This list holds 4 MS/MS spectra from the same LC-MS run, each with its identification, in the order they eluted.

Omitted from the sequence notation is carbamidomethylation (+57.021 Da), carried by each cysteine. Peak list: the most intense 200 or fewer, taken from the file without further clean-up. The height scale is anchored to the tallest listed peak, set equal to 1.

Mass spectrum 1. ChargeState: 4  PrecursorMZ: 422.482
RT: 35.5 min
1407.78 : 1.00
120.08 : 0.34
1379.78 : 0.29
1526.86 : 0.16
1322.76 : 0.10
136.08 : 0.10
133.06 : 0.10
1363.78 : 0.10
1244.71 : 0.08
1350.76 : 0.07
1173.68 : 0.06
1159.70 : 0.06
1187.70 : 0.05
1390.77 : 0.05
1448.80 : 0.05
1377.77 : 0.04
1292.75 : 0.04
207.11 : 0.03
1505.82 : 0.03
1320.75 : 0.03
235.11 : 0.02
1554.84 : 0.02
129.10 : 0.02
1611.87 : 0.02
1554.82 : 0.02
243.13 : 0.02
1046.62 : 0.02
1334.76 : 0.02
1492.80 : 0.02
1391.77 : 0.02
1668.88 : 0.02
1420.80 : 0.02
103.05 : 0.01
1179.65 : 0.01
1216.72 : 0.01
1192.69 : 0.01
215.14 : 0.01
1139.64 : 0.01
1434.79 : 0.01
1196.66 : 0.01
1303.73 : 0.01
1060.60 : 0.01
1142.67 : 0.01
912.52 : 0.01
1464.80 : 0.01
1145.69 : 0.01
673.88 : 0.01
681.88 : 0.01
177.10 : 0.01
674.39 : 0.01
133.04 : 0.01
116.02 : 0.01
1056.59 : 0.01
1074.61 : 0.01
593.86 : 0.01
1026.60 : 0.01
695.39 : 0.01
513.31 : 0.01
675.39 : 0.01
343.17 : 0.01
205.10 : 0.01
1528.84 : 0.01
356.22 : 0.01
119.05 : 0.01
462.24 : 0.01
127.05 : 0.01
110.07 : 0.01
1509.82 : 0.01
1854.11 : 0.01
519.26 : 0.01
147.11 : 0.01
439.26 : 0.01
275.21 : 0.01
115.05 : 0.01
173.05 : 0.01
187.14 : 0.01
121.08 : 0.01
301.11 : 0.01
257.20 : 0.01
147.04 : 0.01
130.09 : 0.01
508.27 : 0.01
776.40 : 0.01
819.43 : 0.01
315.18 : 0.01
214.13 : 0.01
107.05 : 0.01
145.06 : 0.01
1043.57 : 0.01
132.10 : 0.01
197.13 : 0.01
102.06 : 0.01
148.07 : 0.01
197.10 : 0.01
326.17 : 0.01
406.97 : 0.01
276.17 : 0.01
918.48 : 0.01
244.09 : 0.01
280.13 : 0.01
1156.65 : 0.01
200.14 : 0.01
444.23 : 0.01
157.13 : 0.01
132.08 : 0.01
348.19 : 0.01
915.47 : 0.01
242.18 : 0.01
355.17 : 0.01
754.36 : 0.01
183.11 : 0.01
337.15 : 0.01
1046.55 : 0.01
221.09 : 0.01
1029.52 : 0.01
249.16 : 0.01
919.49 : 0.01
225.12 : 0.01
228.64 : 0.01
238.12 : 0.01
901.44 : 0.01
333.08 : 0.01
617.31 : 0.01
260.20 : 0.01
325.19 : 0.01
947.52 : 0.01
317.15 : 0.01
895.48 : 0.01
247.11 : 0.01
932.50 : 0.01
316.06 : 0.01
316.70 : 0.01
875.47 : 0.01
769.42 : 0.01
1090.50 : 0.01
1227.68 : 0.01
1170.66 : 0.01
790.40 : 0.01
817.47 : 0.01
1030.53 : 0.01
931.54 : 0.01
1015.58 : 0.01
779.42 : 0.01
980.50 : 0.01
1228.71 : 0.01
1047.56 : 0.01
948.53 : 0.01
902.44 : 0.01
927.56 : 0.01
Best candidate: YALKRQGRTLYGFGG (confidence 90%)
Assigned peaks: 133.06: y2, 280.13: y3, 337.15: y4, 235.11: b2, 348.19: b3, 316.70: b5^2, 817.47: b7, 1074.61: b9, 1187.70: b10, 1350.76: b11, 1407.78: b12, 1554.84: b13, 1611.87: b14, 115.05: y2-H2O, 519.26: y10-H2O^2, 1434.79: y13-H2O, 1505.82: y14-H2O, 1056.59: b9-H2O, 1170.66: b10-NH3, 1390.77: b12-NH3, 695.39: b12-H2O^2, 769.42: b13-NH3^2, 207.11: a2, 1046.62: a9, 1159.70: a10, 1322.76: a11, 1379.78: a12, 1526.86: a13, 177.10: int(GF-CO), 187.14: int(TL-CO), 197.13: int(TL-H2O), 205.10: int(GF), 214.13: int(GR), 215.14: int(TL), 221.09: int(YG), 242.18: int(LK), 315.18: int(GRT), 120.08: Imm-F, 136.08: Imm-Y, 121.08: Imm-F iso1, 1391.77: b12-NH3 iso1
Another precursor seems to contribute: LELTCGDQVCRQVFKKK (5+), giving 147.11: y1, 243.13: b2, 275.21: y2, 356.22: b3, 1192.69: y9, 1320.75: y10, 1492.80: y12

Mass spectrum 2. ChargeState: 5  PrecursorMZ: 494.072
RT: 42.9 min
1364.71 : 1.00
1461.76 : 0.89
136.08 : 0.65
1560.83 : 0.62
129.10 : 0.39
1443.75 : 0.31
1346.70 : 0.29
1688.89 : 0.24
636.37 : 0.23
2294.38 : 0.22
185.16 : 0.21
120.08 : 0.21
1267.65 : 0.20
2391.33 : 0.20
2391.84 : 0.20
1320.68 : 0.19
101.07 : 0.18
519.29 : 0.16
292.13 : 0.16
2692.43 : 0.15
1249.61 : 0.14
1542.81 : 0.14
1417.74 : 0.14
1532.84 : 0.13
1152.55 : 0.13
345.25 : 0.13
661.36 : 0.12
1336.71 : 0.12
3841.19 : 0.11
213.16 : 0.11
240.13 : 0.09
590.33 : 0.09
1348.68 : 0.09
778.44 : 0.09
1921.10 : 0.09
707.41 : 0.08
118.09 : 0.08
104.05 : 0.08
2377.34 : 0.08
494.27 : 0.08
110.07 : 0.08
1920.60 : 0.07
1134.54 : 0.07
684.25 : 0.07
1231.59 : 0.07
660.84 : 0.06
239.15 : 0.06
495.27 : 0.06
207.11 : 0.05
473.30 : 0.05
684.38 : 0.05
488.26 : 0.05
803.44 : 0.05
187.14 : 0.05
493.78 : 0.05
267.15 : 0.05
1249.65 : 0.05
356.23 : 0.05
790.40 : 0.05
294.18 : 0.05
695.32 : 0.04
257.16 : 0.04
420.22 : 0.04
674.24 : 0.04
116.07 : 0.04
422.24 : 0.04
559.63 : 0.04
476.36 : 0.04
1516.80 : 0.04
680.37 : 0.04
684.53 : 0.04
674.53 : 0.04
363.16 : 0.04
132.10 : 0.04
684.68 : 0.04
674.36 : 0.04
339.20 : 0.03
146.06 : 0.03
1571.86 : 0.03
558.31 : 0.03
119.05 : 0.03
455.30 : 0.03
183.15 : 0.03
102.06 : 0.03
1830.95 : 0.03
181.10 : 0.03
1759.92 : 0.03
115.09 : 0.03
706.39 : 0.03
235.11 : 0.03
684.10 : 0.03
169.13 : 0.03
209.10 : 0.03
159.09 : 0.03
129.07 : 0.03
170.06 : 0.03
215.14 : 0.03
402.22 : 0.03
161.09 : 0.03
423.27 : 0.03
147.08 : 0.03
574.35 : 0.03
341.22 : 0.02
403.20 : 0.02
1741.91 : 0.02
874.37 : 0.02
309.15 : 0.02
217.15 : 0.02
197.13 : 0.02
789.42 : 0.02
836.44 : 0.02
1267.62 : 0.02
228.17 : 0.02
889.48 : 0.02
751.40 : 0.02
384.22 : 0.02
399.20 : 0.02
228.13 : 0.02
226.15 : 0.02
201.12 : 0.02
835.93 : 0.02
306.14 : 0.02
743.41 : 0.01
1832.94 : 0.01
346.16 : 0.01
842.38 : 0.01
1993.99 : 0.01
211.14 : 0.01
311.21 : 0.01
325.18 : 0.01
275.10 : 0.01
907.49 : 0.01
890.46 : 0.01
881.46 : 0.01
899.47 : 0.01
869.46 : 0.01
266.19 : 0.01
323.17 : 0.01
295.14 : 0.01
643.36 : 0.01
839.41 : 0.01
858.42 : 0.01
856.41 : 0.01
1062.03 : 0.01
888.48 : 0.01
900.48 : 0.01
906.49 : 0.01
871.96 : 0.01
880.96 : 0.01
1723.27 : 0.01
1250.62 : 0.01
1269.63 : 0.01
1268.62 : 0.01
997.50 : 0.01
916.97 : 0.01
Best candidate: VLAHHFGKEFTPPVQAAYQKVV (confidence 99%)
Assigned peaks: 118.09: y1, 217.15: y2, 345.25: y3, 473.30: y4, 636.37: y5, 707.41: y6, 778.44: y7, 213.16: b2, 558.31: b5, 1267.65: b11, 1364.71: b12, 1461.76: b13, 1560.83: b14, 1688.89: b15, 1759.92: b16, 1830.95: b17, 455.30: y4-H2O, 889.48: y8-NH3, 266.19: b3-H2O, 1249.65: b11-H2O, 1346.70: b12-H2O, 1443.75: b13-H2O, 1542.81: b14-H2O, 836.44: b15-NH3^2, 1741.91: b16-H2O, 871.96: b16-NH3^2, 185.16: a2, 1336.71: a12, 169.13: int(PV-CO), 197.13: int(PV), 207.11: int(AY-CO), 209.10: int(AH), 228.13: int(VQ), 228.17: int(KV), 235.11: int(AY), 257.16: int(QK), 292.13: int(YQ), 294.18: int(PPV), 306.14: int(AAY), 325.18: int(PVQ), 346.16: int(AHH), 356.23: int(QKV), 363.16: int(AYQ), 420.22: int(YQK), 422.24: int(PPVQ), 519.29: int(YQKV), 102.06: Imm-E, 110.07: Imm-H, 120.08: Imm-F, 136.08: Imm-Y

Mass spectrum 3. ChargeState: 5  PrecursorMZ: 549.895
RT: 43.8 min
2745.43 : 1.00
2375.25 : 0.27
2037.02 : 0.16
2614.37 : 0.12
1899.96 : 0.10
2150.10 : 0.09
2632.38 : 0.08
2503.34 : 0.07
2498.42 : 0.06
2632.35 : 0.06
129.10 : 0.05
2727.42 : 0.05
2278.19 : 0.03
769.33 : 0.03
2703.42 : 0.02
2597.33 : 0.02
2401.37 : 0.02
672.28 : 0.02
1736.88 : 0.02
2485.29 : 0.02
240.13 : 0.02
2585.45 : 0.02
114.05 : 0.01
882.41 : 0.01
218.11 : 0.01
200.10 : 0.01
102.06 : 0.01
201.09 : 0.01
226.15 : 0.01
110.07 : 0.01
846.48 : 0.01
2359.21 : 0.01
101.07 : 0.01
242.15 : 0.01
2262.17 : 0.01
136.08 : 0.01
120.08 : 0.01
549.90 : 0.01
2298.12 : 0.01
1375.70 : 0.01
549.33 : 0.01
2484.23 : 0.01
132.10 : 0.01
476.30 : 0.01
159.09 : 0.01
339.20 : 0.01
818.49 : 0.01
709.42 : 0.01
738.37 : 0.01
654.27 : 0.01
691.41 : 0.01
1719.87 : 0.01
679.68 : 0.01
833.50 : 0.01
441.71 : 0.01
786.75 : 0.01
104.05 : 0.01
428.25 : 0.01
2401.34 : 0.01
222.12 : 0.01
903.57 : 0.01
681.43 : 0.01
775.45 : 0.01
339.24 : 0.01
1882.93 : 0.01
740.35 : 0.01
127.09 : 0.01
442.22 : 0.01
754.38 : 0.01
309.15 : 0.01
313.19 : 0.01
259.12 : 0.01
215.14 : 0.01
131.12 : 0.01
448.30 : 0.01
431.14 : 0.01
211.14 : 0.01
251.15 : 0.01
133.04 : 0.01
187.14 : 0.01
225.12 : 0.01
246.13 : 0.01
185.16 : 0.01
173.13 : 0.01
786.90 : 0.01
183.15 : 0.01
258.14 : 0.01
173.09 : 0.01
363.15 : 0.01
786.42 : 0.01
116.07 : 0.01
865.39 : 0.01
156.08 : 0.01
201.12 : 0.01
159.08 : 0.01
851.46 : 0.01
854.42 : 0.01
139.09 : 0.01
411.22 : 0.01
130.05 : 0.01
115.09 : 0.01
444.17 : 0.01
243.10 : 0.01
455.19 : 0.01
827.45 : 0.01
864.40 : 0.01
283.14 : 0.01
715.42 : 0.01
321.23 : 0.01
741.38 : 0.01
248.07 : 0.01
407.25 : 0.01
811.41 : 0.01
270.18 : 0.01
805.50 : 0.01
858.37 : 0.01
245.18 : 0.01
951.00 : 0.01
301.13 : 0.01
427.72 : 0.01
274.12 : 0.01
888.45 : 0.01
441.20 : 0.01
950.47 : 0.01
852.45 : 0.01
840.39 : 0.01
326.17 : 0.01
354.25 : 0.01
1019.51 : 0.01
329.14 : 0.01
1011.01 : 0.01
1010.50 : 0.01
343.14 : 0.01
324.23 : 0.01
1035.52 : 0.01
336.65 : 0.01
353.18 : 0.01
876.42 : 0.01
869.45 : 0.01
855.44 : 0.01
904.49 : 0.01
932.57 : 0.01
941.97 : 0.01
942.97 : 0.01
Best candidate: [Acetyl]-AEKPKLHYFNARGRMESTRWLL (confidence 90%)
Assigned peaks: 132.10: y1, 245.18: y2, 775.45: y6, 904.49: y7, 1736.88: y14, 1899.96: y15, 2037.02: y16, 679.68: y16^3, 2150.10: y17, 2278.19: y18, 2375.25: y19, 2503.34: y20, 2632.38: y21, 114.05: b1, 243.10: b2, 709.42: b6, 846.48: b7, 786.42: y13-H2O^2, 786.90: y13-NH3^2, 1719.87: y14-NH3, 1882.93: y15-NH3, 941.97: y15-NH3^2, 1010.50: y16-NH3^2, 353.18: b3-H2O, 691.41: b6-H2O, 2484.23: b20-NH3, 2597.33: b21-NH3, 681.43: a6, 818.49: a7, 549.90: parent^5, 2745.43: parent, 226.15: int(KP), 240.13: int(EK-H2O), 251.15: int(LH), 258.14: int(EK), 301.13: int(HY), 339.24: int(PKL), 354.25: int(KPK), 476.30: int(PKLH), 102.06: Imm-E, 104.05: Imm-M, 110.07: Imm-H, 120.08: Imm-F, 136.08: Imm-Y, 159.09: Imm-W

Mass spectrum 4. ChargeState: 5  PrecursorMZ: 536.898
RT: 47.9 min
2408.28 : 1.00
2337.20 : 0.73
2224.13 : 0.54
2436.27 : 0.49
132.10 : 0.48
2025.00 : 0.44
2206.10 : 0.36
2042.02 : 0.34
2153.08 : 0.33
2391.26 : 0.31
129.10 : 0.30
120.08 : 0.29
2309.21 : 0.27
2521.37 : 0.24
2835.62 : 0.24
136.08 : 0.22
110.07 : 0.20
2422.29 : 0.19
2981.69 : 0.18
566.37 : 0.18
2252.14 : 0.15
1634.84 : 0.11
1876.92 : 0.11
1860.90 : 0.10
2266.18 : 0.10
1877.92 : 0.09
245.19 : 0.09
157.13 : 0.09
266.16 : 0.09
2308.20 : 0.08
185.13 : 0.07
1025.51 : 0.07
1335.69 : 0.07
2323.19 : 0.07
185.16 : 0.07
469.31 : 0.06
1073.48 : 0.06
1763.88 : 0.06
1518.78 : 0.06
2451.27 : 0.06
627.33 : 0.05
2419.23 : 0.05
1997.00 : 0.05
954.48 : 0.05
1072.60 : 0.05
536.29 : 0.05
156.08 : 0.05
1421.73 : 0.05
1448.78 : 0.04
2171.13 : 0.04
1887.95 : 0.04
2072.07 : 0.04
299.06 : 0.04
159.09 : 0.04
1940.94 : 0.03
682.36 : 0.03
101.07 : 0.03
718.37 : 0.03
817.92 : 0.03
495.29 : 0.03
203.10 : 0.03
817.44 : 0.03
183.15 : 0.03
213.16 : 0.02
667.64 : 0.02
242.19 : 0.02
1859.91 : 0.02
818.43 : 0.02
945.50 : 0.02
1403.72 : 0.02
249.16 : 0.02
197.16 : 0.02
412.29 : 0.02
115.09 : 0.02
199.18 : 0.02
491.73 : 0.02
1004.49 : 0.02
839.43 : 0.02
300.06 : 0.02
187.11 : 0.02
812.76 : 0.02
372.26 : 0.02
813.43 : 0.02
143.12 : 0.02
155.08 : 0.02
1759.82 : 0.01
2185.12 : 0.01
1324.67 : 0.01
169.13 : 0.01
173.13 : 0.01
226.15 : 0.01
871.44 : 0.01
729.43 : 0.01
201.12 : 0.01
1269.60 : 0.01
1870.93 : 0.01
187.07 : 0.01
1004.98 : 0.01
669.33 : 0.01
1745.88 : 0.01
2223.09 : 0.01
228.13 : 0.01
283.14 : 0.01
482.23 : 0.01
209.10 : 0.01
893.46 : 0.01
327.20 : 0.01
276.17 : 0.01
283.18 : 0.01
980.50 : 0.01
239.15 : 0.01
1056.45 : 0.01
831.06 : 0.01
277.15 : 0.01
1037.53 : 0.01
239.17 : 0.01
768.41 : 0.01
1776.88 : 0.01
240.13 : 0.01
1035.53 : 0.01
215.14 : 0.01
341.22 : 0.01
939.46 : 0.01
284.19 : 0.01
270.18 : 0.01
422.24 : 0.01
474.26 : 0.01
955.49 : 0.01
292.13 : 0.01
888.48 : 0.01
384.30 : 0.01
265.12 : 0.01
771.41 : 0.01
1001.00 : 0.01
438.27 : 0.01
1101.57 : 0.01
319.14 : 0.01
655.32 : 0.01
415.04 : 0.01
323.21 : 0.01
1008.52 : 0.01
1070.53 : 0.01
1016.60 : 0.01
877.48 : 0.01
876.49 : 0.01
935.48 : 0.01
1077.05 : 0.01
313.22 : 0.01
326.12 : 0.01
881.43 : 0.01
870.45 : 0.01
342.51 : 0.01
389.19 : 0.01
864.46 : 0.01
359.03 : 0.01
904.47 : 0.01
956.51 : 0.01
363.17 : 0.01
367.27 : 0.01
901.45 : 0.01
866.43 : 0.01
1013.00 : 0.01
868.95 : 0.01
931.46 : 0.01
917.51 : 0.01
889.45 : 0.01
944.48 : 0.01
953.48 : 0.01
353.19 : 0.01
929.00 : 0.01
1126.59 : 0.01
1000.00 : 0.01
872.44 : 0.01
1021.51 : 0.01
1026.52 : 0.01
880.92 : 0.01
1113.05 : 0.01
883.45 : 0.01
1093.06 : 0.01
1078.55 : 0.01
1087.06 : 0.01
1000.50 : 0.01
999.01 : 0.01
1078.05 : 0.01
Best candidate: HKSEVAHRFKDLGEENFKALVLI (confidence 98%)
Assigned peaks: 132.10: y1, 245.19: y2, 266.16: b2, 353.19: b3, 482.23: b4, 945.50: b8, 1335.69: b11, 1448.78: b12, 1634.84: b14, 817.92: b14^2, 1763.88: b15, 939.46: b16^2, 2025.00: b17, 1013.00: b17^2, 2153.08: b18, 1077.05: b18^2, 718.37: b18^3, 2224.13: b19, 2337.20: b20, 2436.27: b21, 812.76: b21^3, 1745.88: b15-H2O, 1859.91: b16-H2O, 1860.90: b16-NH3, 1004.49: b17-NH3^2, 2206.10: b19-H2O, 2419.23: b21-NH3, 1997.00: a17, 2309.21: a20, 2408.28: a21, 157.13: int(AL-CO), 185.13: int(AL), 185.16: int(LV-CO), 187.07: int(GE), 209.10: int(AH), 213.16: int(LV), 276.17: int(FK), 284.19: int(ALV), 313.22: int(KAL), 412.29: int(KALV), 110.07: Imm-H, 120.08: Imm-F

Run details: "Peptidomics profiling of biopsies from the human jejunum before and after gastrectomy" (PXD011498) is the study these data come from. The sample under study is from Homo sapiens. Sample conditions: material: jejunum biopsy tissue; extract: peptides, guanidine HCl homogenate, acetonitrile precipitation, HLB solid phase extraction, reduced and alkylated. The peptides went into the measurement without being digested by a protease. Which instrument? Q Exactive.